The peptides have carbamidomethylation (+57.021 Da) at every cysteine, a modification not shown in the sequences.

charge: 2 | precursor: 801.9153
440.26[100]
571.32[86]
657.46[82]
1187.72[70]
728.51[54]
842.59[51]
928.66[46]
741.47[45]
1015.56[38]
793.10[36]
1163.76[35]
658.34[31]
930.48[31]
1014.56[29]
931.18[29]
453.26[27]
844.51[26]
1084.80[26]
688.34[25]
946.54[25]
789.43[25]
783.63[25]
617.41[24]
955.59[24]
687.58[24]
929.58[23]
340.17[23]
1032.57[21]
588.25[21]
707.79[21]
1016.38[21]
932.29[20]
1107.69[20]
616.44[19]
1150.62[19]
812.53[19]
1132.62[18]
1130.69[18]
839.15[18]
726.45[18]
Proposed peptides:
#1 SLGNFELTGLMPAPR, fairly high
Molecular formula: C71H115N19O21S; Error: -4.7 ppm; Intensity explained: 42%; Source protein: Chaperone protein DnaK (dnaK, U1FCX6); Location: 425-439
Marked peaks: 440.26 (y4), 571.32 (y5), 616.44 (y11++), 741.47 (y7), 793.10 (parent-H2O++), 842.59 (y8), 844.51 (b8-H2O), 955.59 (y9), 1014.56 (b10-H2O), 1015.56 (b10-NH3), 1016.38 (b10-NH3 iso1), 1032.57 (b10), 1084.80 (y10), 1163.76 (b11)

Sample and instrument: The sample derives from Cutibacterium granulosum DSM 20700. Proteins were cut into peptides with trypsin. The mass spectrometer used was Orbitrap Fusion Lumos, with CID as the fragmentation method. Expect fragment mass errors of up to 0.5 m/z.